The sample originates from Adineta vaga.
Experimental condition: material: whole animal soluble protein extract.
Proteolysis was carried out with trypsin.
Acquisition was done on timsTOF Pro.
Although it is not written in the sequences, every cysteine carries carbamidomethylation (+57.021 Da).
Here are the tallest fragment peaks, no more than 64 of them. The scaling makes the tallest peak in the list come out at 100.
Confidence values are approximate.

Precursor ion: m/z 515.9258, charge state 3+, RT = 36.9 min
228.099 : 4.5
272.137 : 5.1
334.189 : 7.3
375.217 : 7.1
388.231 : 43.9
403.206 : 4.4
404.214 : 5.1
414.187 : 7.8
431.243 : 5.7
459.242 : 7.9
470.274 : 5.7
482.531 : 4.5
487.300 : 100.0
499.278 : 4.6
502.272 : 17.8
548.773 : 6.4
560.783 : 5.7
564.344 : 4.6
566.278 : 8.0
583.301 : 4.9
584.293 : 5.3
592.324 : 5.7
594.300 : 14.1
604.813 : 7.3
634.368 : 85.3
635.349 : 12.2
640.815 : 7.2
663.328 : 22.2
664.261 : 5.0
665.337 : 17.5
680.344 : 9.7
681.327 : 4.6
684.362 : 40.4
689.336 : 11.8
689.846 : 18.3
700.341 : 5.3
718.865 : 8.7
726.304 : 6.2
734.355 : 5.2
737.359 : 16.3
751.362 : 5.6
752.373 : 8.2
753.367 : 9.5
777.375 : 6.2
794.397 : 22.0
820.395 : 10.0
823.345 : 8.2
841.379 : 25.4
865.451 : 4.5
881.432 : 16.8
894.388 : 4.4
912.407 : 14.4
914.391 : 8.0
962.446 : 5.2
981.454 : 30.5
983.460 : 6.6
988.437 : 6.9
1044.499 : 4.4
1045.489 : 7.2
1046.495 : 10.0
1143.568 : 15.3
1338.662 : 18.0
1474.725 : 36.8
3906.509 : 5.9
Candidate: APPHVYSCFVVNR
Match probability: 99%
Elemental formula: C70H104N20O18S; Calculated mass: 1544.7558 Da; Precursor error: -0.2 ppm; Explained intensity: 55%; Bonds covered: 10 of 12; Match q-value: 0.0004; Precursor neutral mass: 1544.756 Da; Residues whose order the peaks leave open: V11-R13
Matched peaks: y2-NH3+ = 272.137, internal PHV = 334.189, a4+ = 375.217, y3+ = 388.231, b4+ = 403.206, internal PPHV = 431.243, y4-NH3+ = 470.274, y4+ = 487.300, b5+ = 502.272, internal PPHVY = 594.300, y5+ = 634.368, y10++ = 640.815, b6+ = 665.337, y11-H2O++ = 680.344, y11++ = 689.336, b7-H2O+ = 734.355, b7+ = 752.373, y6-NH3+ = 777.375, y6+ = 794.397, y7+ = 881.432, b8-H2O+ = 894.388, b8+ = 912.407, y8+ = 1044.499, y9+ = 1143.568, y12+ = 1474.725